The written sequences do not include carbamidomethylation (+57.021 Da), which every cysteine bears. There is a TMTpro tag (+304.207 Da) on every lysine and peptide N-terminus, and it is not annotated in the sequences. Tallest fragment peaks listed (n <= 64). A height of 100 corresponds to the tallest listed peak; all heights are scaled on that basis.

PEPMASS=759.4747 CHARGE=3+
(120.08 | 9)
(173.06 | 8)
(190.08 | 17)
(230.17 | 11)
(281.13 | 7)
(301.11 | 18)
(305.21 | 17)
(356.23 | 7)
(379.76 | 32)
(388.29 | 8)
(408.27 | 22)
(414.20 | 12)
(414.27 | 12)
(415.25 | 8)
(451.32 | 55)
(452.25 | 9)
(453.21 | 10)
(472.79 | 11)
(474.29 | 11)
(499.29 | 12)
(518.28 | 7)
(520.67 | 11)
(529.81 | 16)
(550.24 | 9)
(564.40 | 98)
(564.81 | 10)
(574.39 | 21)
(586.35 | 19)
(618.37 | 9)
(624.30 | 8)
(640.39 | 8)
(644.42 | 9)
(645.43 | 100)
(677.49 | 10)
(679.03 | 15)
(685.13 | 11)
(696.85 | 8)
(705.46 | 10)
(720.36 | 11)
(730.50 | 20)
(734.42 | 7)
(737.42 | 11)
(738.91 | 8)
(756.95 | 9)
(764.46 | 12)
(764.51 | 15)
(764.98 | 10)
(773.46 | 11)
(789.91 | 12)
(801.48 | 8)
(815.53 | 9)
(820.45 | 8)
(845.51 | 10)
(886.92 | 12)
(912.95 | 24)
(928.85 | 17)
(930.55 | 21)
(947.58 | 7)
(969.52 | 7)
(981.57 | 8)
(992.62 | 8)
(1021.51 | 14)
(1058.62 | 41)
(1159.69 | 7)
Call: IGVAIGDQILDLSIIK
Reliability: confident
Formula: C92[13C]14H184N20[15N]4O29
Calculated mass: 2275.4012 Da
Mass error: +0.5 ppm
Share of listed intensity explained: 42%
Backbone bonds with an ion: 10 of 15
Protein: Fumarylacetoacetase (FAH, P16930)
Protein's organism: Homo sapiens
Assignments:
301.11 int GDQ
305.21 tag ion
414.20 int IGDQ
451.32 y1
564.40 y2
574.39 b3
645.43 b4
677.49 y3
764.51 y4
815.53 b6
930.55 b7
992.62 y6
1058.62 b8

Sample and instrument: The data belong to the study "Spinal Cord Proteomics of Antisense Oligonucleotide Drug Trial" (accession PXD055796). Organism: Homo sapiens. The sample: run type: fraction series; material: spinal cord tissue; extract: high-pH reversed-phase peptide fraction; fraction: 28. Digestion of the proteins employed trypsin. Instrument: Orbitrap Astral, HCD.